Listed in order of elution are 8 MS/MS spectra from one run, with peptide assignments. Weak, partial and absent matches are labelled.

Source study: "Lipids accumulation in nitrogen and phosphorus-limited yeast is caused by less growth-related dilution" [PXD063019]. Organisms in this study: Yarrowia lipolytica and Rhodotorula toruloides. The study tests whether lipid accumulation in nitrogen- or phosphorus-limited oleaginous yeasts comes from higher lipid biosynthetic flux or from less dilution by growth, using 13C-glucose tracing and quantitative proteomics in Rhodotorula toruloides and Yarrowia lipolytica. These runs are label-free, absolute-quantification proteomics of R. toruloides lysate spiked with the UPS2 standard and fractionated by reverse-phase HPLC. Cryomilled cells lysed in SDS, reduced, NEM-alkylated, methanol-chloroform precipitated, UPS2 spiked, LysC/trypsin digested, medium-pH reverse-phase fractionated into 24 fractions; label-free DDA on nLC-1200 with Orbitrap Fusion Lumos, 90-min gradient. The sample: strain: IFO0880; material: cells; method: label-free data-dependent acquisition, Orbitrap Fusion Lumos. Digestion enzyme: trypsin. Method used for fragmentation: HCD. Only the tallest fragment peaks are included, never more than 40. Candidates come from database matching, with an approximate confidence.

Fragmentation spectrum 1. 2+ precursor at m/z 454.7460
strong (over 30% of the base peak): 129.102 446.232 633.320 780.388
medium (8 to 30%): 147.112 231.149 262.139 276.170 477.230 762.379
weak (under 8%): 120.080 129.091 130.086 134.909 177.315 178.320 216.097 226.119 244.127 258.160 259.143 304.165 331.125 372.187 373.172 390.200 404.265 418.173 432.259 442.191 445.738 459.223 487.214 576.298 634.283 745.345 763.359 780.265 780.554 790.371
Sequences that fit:
1. KFGVSQDK, 99%
Elemental formula: C40H65N11O13
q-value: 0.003
Assignments: y1 at 147.11 | y2 at 262.14 | y3 at 390.20 | y4 at 477.23 | y5 at 576.30 | y6 at 633.32 | y7 at 780.39 | b2 at 276.17 | b4 at 432.26 | b7 at 762.38 | y1-H2O at 129.10 | y1-NH3 at 130.09 | y2-H2O at 244.13 | y3-H2O at 372.19 | y3-NH3 at 373.17 | y4-H2O at 459.22 | y7-NH3 at 763.36 | b2-H2O at 258.16 | b2-NH3 at 259.14 | b7-NH3 at 745.35 | a4 at 404.27 | precursor-H2O^2+ at 445.74 | precursor-NH3^2+ at 446.23 | internal SQ at 216.10 | internal FGV at 304.17 | internal SQD at 331.13 | imm F at 120.08

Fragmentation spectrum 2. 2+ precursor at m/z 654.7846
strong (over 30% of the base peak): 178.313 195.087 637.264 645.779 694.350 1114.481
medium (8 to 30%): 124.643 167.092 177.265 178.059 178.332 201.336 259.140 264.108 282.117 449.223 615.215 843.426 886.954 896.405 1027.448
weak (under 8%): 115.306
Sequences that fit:
1. SGHSM[+15.9949]TAYSSHK, 60%
2. anything else, 40%
Assignments: y9 at 1027.45 | b3 at 282.12 | b3-H2O at 264.11 | precursor-H2O^2+ at 645.78

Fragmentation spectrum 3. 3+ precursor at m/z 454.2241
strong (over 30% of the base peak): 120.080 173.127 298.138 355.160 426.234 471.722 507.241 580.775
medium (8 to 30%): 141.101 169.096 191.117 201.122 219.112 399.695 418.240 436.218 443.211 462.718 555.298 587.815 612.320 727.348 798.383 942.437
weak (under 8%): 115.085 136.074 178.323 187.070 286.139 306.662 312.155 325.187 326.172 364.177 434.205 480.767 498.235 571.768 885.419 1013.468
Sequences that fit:
1. SLFAGSADGHGVSR, 99%
Elemental formula: C57H89N19O20
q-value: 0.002
Assignments: y4 at 418.24 | y5 at 555.30 | y6 at 612.32 | y6^2+ at 306.66 | y7 at 727.35 | y7^2+ at 364.18 | y8 at 798.38 | y8^2+ at 399.70 | y9 at 885.42 | y9^2+ at 443.21 | y10 at 942.44 | y10^2+ at 471.72 | y11 at 1013.47 | y11^2+ at 507.24 | y12^2+ at 580.78 | b2 at 201.12 | y9-H2O^2+ at 434.21 | y10-H2O^2+ at 462.72 | y11-H2O^2+ at 498.24 | y12-H2O^2+ at 571.77 | a2 at 173.13 | internal AD at 187.07 | internal FA-CO at 191.12 | internal FA at 219.11 | imm F at 120.08

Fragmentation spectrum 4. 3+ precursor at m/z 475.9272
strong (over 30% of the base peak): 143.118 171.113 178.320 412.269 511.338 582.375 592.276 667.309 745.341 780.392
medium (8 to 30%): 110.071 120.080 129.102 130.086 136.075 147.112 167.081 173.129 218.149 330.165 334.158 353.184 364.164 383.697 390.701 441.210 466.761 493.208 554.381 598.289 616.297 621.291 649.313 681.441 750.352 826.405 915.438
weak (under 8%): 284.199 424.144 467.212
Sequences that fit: none found

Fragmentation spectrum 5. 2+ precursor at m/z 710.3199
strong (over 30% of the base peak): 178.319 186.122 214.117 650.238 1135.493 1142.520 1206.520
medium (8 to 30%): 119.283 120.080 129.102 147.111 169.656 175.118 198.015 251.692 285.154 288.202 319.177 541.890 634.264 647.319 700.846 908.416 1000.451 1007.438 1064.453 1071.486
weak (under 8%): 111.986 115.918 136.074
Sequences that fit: unidentified

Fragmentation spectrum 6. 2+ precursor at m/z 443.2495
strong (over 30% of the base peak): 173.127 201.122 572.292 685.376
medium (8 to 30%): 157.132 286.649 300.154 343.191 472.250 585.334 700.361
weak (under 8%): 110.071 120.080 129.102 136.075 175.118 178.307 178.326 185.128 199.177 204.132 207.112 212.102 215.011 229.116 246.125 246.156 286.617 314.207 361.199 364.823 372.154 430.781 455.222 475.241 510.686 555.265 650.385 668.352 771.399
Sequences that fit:
1. SILPNWR, 90%
Elemental formula: C41H64N12O10
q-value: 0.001
Assignments: y1 at 175.12 | y2 at 361.20 | y3 at 475.24 | y4 at 572.29 | y4^2+ at 286.65 | y5 at 685.38 | y5^2+ at 343.19 | b2 at 201.12 | b3 at 314.21 | y4-NH3 at 555.27 | y5-NH3 at 668.35 | a2 at 173.13 | internal PN at 212.10

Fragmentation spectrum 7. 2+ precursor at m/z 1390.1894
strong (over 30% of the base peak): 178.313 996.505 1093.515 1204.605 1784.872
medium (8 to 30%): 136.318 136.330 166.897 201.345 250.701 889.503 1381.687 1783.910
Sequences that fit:
1. SPSTPVTPASAPPPVGTAAPGSVDGFTGEK, 60%
2. anything else, 40%
Assignments: y11 at 1093.52 | b11 at 996.51 | b20 at 1783.91 | precursor-NH3^2+ at 1381.69

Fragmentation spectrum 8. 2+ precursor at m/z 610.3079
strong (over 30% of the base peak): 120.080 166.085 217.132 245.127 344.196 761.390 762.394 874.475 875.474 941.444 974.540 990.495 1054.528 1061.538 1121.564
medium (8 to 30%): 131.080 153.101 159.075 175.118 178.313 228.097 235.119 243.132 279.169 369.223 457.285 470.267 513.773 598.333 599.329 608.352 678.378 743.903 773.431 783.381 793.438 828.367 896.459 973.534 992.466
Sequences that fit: not identified